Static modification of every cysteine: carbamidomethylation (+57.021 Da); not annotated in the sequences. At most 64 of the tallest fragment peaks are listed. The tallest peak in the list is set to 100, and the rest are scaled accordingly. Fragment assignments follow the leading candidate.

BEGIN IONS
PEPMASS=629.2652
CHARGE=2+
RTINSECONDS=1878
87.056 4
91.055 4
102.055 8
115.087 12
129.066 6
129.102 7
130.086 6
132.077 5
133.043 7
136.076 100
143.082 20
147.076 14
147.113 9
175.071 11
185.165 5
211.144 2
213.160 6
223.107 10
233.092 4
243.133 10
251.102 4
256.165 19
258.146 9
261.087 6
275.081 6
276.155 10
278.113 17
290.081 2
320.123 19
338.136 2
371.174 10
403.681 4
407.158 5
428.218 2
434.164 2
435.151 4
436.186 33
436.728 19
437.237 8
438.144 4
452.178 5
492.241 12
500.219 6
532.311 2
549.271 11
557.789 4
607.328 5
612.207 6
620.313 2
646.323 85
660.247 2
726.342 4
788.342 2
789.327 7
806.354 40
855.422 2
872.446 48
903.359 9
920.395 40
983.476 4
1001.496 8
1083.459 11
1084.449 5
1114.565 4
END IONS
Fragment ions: 147.113 [y1], 276.155 [y2], 436.186 [y3], 549.271 [y4], 646.323 [y5], 806.354 [y6], 403.681 [y6 2+], 920.395 [y7], 1083.459 [y8], 175.071 [b2], 338.136 [b3], 452.178 [b4], 612.207 [b5], 129.102 [y1-H2O], 130.086 [y1-NH3], 258.146 [y2-H2O], 788.342 [y6-H2O], 789.327 [y6-NH3], 320.123 [b3-H2O], 434.164 [b4-H2O], 435.151 [b4-NH3], 147.076 [a2], 211.144 [PL internal], 223.107 [SY-CO internal], 233.092 [SY-H2O internal], 251.102 [SY internal], 275.081 [NC internal], 278.113 [YN internal], 290.081 [CE internal], 371.174 [CPL internal], 438.144 [YNC internal], 500.219 [PLCE internal], 87.056 [imm. N], 102.055 [imm. E], 133.043 [imm. C(cam)], 136.076 [imm. Y]
Sequence: SSYNCPLCEK - high, 99%
PTMs: only the fixed ones; Elemental formula: C51H80N14O19S2; Monoisotopic mass: 1256.5166 Da; Precursor error: -0.6 ppm; Bonds covered: 8 of 9; From protein: Ras-responsive element-binding protein 1 (RREB1, Q92766); Location: 64-73; Organism: Homo sapiens; Residues whose order the peaks leave open: none

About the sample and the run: Organism(s): Homo sapiens. Experimental condition: strain: U2OS; treatment: untreated; time: 0 h; extract: His10-SUMO-2 conjugate purification (denaturing). Proteins were subjected to digestion with trypsin. Peptide fragmentation: HCD.